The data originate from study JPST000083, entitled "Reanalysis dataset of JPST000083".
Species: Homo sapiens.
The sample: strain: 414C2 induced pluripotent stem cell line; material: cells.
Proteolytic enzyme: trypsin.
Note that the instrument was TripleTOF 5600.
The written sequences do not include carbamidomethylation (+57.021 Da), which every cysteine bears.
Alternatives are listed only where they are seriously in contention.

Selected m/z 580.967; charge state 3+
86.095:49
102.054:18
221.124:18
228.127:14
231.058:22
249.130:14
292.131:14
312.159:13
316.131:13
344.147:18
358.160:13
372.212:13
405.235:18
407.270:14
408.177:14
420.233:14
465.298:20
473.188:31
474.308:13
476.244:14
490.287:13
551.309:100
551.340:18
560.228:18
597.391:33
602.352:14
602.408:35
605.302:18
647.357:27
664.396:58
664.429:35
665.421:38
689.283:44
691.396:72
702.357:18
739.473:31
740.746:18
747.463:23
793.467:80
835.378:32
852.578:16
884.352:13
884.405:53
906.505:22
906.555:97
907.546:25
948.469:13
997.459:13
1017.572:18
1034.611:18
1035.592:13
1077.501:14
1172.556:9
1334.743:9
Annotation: y3 +FLK 407.270, y5 +SG 551.309, y6 +I 664.396, b2 +DD 231.058, b3 +L 344.147, b4 +E 473.188, b5 +S 560.228, y9-NH3 1017.572, b6-H2O 689.283, b10-H2O 1172.556, SGF internal 292.131, DLE internal 358.160, imm L/I 86.095, imm E 102.054
Peptide candidates:
#1 DDLESFQLEISGFLK (very strong)
Molecular formula: C79H121N17O27; Theoretical neutral mass: 1739.8618 Da; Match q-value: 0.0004; Source protein: Protein FAM98B (FAM98B, Q52LJ0); Residues: 75-89; Precursor neutral mass: 1739.879 Da; Order taken from the database: F6-E9, S11-G12, F13-K15